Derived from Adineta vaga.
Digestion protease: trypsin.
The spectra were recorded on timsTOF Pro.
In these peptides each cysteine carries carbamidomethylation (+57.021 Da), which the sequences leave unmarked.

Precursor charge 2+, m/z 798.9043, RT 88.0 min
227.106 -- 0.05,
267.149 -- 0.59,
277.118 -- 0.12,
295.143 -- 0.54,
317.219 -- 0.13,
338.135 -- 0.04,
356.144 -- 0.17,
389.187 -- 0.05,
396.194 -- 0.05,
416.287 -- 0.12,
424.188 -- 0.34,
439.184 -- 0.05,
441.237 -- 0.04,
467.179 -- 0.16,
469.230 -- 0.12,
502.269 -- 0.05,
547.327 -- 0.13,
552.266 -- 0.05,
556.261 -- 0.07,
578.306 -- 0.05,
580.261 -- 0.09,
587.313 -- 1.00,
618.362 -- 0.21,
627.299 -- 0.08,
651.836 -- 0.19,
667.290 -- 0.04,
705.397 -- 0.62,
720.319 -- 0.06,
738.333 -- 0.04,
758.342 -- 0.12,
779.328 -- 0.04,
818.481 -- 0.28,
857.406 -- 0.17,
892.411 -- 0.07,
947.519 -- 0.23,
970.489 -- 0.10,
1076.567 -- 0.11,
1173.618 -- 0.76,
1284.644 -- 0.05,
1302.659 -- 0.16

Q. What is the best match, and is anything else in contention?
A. FFEPEEISAMVLGK (0.99)

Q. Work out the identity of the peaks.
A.
  317.219 y3
  416.287 y4
  547.327 y5
  618.362 y6
  705.397 y7
  818.481 y8
  947.519 y9
  1076.567 y10
  1173.618 y11
  587.313 y11 2+
  1302.659 y12
  651.836 y12 2+
  295.143 b2
  424.188 b3
  779.328 b6
  892.411 b7
  578.306 y11-H2O 2+
  1284.644 y12-H2O
  267.149 a2
  396.194 a3
  277.118 int(FE)
  338.135 int(EPE-H2O)
  356.144 int(EPE)
  389.187 int(SAMV)
  469.230 int(PEEI)
  556.261 int(PEEIS)
  627.299 int(PEEISA)

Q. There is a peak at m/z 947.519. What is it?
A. It is y9 at m/z 947.519: the last 9 residues (EISAMVLGK), charge 1+.

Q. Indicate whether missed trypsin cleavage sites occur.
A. No, none.

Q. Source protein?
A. Endoplasmic reticulum chaperone BIP (XAT740_LOCUS7662, A0A813Z6B2, Adineta ricciae), residues 141 to 154 (other genes whose proteins hold it: 2).